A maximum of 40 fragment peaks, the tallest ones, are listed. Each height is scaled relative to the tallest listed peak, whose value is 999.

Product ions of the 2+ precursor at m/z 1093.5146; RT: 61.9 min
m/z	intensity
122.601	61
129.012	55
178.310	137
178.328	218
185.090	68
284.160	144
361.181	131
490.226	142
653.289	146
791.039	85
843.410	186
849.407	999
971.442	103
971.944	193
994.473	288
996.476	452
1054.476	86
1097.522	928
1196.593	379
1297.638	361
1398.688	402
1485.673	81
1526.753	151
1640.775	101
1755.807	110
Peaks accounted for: y3 = 361.181; y4 = 490.226; y5 = 653.289; y7 = 849.407; y8 = 996.476; y9 = 1097.522; y10 = 1196.593; y11 = 1297.638; y12 = 1398.688; y13 = 1526.753; y14 = 1640.775; y15 = 1755.807; b2-H2O = 185.090; b3-H2O = 284.160
Proposed peptides:
#1 TTVEDNQTTVTFPVYEGER [99%]
Explained intensity: 75%; Backbone bonds with an ion: 12 of 18; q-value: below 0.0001; Precursor neutral mass: 2185.015 Da; Stretches of unproven order: T1-E4, P13-V14, G17-R19

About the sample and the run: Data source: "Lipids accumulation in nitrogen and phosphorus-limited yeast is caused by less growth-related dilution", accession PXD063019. Species listed for the study: Yarrowia lipolytica and Rhodotorula toruloides. Experimental condition: strain: IFO0880; material: cells; method: label-free data-dependent acquisition, Orbitrap Fusion Lumos. Peptides were produced with trypsin as the protease. MS2 fragmentation method: HCD.